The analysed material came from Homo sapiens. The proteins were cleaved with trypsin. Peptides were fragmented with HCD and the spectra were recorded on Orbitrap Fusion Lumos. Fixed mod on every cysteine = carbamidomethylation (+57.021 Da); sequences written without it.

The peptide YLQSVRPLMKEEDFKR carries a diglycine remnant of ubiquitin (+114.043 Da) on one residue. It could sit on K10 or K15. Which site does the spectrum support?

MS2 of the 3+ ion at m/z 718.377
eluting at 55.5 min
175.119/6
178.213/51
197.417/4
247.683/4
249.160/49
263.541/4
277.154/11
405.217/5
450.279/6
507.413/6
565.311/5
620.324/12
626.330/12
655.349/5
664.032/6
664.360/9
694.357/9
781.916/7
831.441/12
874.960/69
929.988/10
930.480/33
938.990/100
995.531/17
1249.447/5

The site that agrees with y3 at 450.279, y4 at 565.311 and y5 at 694.357 is K10 and not K15. Position of the modification: K10. Written out: YLQSVRPLMK[GG]EEDFKR.

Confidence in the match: 0.99
Fragment matches: 938.990: y14++; 874.960: y13++; 249.160: a2; 930.480: y14-NH3++; 995.531: y15++; 626.330: y14+++; 831.441: y12++; 277.154: b2; 929.988: y14-H2O++; 694.357: y5; 781.916: y11++; 450.279: y3; 175.119: y1; 565.311: y4; 405.217: b3